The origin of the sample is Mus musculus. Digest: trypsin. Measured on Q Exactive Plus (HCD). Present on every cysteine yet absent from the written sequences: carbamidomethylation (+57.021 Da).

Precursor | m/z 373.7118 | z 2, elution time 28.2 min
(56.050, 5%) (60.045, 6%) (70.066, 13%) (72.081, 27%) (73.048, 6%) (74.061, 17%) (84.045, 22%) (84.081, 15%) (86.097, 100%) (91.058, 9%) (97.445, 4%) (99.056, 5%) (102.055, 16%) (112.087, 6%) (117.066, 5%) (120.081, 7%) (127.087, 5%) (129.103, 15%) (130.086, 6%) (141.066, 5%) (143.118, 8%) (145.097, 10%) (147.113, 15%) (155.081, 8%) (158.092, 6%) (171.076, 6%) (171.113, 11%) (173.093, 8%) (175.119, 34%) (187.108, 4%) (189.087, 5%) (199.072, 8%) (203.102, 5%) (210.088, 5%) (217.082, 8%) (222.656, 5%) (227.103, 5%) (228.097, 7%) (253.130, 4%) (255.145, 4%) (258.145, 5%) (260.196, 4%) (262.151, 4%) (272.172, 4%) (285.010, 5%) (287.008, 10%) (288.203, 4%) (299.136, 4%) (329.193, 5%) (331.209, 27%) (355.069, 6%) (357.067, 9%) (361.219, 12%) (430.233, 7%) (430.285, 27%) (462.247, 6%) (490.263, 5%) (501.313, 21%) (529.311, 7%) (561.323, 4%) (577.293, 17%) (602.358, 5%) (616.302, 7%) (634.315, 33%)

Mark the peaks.
y1 +R at 175.119, y3 +GV at 331.209, y5 +AV at 501.313, y6 +T at 602.358, y1-NH3 at 158.092, b3-H2O at 228.097, b4-H2O at 299.136, a2 at 117.066, immonium S at 60.045, immonium V at 72.081, immonium T at 74.061, immonium R-NH3 at 112.087

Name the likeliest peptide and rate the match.
  GSTAVGVR (high)

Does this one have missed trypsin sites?
No.